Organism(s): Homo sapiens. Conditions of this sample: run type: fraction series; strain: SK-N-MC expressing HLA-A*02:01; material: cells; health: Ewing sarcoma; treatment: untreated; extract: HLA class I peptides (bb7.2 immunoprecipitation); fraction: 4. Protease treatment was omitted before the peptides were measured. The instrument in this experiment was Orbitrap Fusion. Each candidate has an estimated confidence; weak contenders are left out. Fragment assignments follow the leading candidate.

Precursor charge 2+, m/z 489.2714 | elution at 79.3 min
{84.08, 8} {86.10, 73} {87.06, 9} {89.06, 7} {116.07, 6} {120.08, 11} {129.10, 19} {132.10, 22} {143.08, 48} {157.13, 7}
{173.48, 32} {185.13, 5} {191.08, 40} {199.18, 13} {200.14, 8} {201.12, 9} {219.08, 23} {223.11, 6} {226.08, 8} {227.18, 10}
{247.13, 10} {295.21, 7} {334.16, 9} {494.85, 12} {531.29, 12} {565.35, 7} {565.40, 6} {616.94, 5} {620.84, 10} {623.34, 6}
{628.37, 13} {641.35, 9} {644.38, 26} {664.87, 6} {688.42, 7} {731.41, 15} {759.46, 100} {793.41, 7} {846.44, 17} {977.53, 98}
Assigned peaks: 132.10 is y1 +L, 247.13 is y2 +D, 334.16 is y3 +S, 688.42 is y6 +KLL, 759.46 is y7 +A, 219.08 is b2 +SM, 531.29 is b5 +AKL, 644.38 is b6 +L, 731.41 is b7 +S, 846.44 is b8 +D, 191.08 is a2, 977.53 is precursor, 199.18 is internal LL-CO, 200.14 is internal AK, 201.12 is internal LS, 227.18 is internal LL, 84.08 is imm K-NH3, 86.10 is imm L/I
Likeliest peptide: SMAKLLSDL
Est. probability: 99%
Mods: none | Elemental formula: C42H76N10O14S | Matched intensity: 67% | Bonds covered: 6 of 8 | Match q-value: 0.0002 | Residues the ladder does not order: S1-M2, K4-L5